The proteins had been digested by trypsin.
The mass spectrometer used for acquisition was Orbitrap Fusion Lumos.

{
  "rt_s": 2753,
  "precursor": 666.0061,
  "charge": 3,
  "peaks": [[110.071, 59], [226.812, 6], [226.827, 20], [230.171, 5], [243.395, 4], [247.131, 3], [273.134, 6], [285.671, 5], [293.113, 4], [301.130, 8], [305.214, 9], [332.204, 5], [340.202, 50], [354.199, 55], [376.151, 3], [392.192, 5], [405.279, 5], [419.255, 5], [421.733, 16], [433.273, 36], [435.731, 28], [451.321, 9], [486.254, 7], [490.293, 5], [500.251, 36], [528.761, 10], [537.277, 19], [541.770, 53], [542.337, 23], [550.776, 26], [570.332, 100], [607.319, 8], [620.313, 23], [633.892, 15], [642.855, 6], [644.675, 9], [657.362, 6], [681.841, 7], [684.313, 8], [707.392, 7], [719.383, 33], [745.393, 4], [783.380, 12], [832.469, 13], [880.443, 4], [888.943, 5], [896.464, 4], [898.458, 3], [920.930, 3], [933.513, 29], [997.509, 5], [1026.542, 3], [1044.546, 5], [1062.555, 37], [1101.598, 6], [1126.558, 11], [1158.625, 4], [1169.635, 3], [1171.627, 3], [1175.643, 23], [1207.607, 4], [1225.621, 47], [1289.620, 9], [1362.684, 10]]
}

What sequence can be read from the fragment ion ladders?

The precursor, m/z 666.0061 with charge state 3+, has neutral mass 1994.996 Da.

y series, read from the C-terminus, beginning at water plus a proton (19.018):
y 537.277: +518.259 = a stretch that the mass alone does not identify
y 684.313: +147.036 = M(+15.99)
y 783.380: +99.067 = V
y 896.464: +113.084 = L/I
y 997.509: +101.045 = T
y 1126.558: +129.049 = E
y 1289.620: +163.062 = Y
Subtract the last y ion from the whole peptide (MH+): 706.38 = a stretch that the mass alone does not identify

Start at 1.007 (a proton) and follow the b series from the N-terminus:
b1 433.273: +432.266 = Q with the terminal +304.21
b2 570.332: +137.059 = H
b3 707.392: +137.060 = H

Together the steps give [TMTpro]-QHHYETLVM[Oxidation][518.259], with each open stretch written as its mass. L = Leu or Ile.

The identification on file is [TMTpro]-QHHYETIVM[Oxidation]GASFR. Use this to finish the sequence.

- GASFR: calculated 518.260, observed 518.259
The whole peptide comes to 1994.996 Da, against 1994.996 measured.

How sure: firm, 99%
Annotated peaks: 537.277 is y5, 684.313 is y6, 783.380 is y7, 392.192 is y7²⁺, 896.464 is y8, 997.509 is y9, 1126.558 is y10, 1289.620 is y11, 433.273 is b1, 570.332 is b2, 285.671 is b2²⁺, 707.392 is b3, 354.199 is b3²⁺, 435.731 is b4²⁺, 500.251 is b5²⁺, 550.776 is b6²⁺, 607.319 is b7²⁺, 620.313 is y6-CH4SO, 719.383 is y7-CH4SO, 832.469 is y8-CH4SO, 933.513 is y9-CH4SO, 1062.555 is y10-CH4SO, 1225.621 is y11-CH4SO, 1362.684 is y12-CH4SO, 541.770 is b6-H2O²⁺, 405.279 is a1, 542.337 is a2, 644.675 is precursor-CH4SO³⁺, 273.134 is int(HY-CO), 293.113 is int(YE), 301.130 is int(HY), 110.071 is imm. H, 305.214 is cleaved tag